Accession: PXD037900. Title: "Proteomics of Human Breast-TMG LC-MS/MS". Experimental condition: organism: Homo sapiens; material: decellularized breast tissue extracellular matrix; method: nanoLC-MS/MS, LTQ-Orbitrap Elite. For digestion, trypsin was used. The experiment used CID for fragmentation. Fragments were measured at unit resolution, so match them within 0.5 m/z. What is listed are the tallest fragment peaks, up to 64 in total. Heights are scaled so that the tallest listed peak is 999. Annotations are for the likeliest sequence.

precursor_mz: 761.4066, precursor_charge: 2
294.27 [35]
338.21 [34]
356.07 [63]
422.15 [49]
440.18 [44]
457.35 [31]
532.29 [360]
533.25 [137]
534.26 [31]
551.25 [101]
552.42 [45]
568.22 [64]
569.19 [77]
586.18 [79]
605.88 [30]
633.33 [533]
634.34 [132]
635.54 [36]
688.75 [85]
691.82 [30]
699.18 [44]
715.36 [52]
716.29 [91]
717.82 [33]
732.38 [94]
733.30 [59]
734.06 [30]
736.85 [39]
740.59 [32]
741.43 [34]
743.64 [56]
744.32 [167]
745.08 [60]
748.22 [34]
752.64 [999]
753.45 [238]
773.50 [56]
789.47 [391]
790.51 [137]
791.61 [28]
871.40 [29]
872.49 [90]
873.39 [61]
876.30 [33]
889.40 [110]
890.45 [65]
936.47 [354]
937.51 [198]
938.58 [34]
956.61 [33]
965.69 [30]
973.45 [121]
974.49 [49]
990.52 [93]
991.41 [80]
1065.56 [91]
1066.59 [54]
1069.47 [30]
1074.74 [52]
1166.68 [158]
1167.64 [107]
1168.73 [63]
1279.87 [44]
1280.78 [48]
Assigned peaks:
- y4, 532.29
- y5, 633.33
- y6, 732.38
- y7, 789.47
- y8, 936.47
- y9, 1065.56
- y10, 1166.68
- b3, 356.07
- b4, 457.35
- b5, 586.18
- b6, 733.30
- b8, 889.40
- b9, 990.52
- b3-H2O, 338.21
- b4-NH3, 440.18
- b5-H2O, 568.22
- b5-NH3, 569.19
- b6-NH3, 716.29
- b8-H2O, 871.40
- b8-NH3, 872.49
- b9-NH3, 973.45
- b10-H2O, 1069.47
- precursor-H2O^2, 752.64
- y4 13C, 533.25
- y5 13C, 634.34
- y7 13C, 790.51
- b8-NH3 13C, 873.39
- b8 13C, 890.45
- y8 13C, 937.51
- b9-NH3 13C, 974.49
- y9 13C, 1066.59
- y10 13C, 1167.64
Candidates, best first:
  QNLTEFGVTPLFR | 50%
  QNITEFGVTPLFR | 50%